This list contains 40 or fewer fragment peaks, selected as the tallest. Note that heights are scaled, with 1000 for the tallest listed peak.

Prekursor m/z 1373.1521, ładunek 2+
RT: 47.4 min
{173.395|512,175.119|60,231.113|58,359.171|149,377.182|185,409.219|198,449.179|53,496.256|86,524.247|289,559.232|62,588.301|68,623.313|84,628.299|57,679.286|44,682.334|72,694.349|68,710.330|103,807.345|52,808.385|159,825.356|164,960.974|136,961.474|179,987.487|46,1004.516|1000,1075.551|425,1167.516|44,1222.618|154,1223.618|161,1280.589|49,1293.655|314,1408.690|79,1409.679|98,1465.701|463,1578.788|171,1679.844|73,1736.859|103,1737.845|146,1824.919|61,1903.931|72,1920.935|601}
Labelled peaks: 175.119 -> y(1) +R; 409.219 -> y(3) +AY; 623.313 -> y(5) +VD; 694.349 -> y(6) +A; 808.385 -> y(7) +N; 1004.516 -> y(9) +PV; 1075.551 -> y(10) +A; 1222.618 -> y(11) +F; 1293.655 -> y(12) +A; 1408.690 -> y(13) +D; 1465.701 -> y(14) +G; 1578.788 -> y(15) +I; 1679.844 -> y(16) +T; 1736.859 -> y(17) +G; 1920.935 -> y(19) +PS; 960.974 -> y(19)++; 377.182 -> b(3) +FTQ; 524.247 -> b(4) +F; 710.330 -> b(5) +W; 825.356 -> b(6) +D; 1167.516 -> b(10); 1280.589 -> b(11) +I; 987.487 -> y(9)-NH3; 1903.931 -> y(19)-NH3; 231.113 -> b(2)-H2O; 359.171 -> b(3)-H2O; 807.345 -> b(6)-H2O; 496.256 -> a(4); 682.334 -> a(5); 449.179 -> internal-FWD; 961.474 -> y(19)++ isotope; 1223.618 -> y(11) isotope
Proposed peptides: {"FTQFWDPSGTIGDAFAPVNAVDAYR": "99%"}

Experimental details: This sample is of Ferrimicrobium acidiphilum DSM 19497 origin. Conditions of this sample: run type: fraction series; strain: DSM 19497; material: cells; fraction: basic reverse phase fraction 04. Enzyme used for proteolysis: trypsin. Instrument: Orbitrap Fusion, HCD.